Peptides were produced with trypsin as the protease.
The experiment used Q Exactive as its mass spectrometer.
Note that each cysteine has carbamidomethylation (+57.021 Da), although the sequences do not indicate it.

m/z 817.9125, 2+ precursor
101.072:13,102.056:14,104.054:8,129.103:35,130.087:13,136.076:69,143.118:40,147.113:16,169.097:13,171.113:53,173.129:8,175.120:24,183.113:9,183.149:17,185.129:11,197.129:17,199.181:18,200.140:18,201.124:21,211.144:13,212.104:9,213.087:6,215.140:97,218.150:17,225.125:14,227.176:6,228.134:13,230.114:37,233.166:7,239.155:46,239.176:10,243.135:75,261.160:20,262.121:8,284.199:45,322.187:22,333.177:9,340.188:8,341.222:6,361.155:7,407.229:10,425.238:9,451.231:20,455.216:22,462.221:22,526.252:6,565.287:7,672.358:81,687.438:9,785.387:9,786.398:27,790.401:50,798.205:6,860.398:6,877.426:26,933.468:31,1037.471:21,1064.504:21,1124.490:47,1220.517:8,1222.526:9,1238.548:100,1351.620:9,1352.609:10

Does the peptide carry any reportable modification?
No, none to report.

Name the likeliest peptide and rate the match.
GILINSCSPQGWFR (confidence 0.99)

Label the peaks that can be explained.
101.072 = Imm-Q | 143.118 = a2+ | 171.113 = b2+ | 175.120 = y1+ | 284.199 = b3+ | 322.187 = y2+ | 341.222 = internal-LIN | 565.287 = y4+ | 790.401 = y6+ | 860.398 = y7-NH3+ | 877.426 = y7+ | 1037.471 = y8+ | 1124.490 = y9+ | 1220.517 = y10-H2O+ | 1238.548 = y10+ | 1351.620 = y11+

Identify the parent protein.
L-allo-threonine aldolase (ltaA, A0A0B7GZ73, Treponema phagedenis), residues 326 to 339; the same sequence is also encoded elsewhere (other genes: 1).